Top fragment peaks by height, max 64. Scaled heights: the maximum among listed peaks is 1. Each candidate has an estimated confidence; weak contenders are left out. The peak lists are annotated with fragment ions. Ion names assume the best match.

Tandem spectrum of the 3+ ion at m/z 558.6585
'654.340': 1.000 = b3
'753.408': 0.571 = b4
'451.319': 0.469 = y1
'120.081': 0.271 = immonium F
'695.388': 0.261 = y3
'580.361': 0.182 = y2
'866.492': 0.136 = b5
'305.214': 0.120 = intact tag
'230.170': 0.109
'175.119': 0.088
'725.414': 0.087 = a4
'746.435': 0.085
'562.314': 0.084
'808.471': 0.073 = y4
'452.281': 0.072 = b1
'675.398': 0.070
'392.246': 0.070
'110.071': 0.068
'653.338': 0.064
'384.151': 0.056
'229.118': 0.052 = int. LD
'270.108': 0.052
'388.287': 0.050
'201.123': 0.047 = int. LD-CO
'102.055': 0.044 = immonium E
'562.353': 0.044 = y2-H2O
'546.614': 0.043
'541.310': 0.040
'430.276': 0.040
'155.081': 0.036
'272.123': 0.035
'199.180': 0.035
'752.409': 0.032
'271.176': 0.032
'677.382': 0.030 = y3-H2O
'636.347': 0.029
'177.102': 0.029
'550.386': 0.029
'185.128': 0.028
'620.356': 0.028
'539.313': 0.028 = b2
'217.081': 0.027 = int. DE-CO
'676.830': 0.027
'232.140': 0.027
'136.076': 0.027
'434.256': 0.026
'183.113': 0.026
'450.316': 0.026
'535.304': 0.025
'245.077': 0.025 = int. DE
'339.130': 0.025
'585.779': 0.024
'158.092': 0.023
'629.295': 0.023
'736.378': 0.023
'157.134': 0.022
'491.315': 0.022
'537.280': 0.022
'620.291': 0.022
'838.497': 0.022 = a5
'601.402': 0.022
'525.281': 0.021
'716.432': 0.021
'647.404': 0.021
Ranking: {"[+304.2071]-FSDVILDEK[+304.2071]": "99%"}
Precursor error: +0.2 ppm
Backbone bonds with an ion: 8 of 8
Measured neutral mass: 1672.954 Da

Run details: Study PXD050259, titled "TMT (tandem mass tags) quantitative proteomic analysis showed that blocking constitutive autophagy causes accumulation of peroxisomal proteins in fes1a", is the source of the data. Biological source: Arabidopsis thaliana. Sample conditions: material: seedlings; medium: MS solid medium. The peptides result from digestion with trypsin. Instrument: Q Exactive HF, HCD.